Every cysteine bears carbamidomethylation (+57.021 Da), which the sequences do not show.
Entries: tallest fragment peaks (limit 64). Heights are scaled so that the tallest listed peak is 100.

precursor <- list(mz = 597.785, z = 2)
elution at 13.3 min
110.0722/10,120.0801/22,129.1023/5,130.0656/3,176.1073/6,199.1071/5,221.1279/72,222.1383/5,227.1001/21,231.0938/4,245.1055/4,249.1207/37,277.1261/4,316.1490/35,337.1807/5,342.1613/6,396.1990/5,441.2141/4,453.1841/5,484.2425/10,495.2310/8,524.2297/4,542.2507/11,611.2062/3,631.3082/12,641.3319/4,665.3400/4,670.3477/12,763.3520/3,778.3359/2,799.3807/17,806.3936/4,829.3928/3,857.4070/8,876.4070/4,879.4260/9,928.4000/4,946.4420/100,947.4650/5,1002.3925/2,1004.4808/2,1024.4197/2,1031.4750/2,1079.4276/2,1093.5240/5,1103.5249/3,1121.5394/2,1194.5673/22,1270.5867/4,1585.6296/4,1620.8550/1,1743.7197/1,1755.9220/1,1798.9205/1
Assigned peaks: 316.15 y3+ +PEA | 542.25 y5+ +PE | 670.35 y6+ +K | 799.38 y7+ +E | 946.44 y8+ +F | 1093.52 y9+ +F | 249.12 b2+ +TF | 396.20 b3+ +F | 879.43 b7+ | 524.23 y5-H2O+ | 221.13 a2+ | 1194.57 precursor+ | 484.24 internal EKPE | 120.08 Imm-F
Peptide candidates: {"TFFEKPEPEA": "secure, 99%"}
Modifications: none
Monoisotopic mass: 1193.5605 Da
Cleavages seen: 6 of 9
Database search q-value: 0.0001
Neutral mass: 1193.555 Da
Order not fixed by the main ion series: P6-E7, P8-A10

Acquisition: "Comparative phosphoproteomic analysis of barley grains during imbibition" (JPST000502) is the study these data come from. Sample details: organism: Hordeum vulgare; strain: Golden Promise; material: embryo; extract: phosphopeptide enrichment (HAMMOC, titania). Protease used: trypsin. Measured on TripleTOF 5600.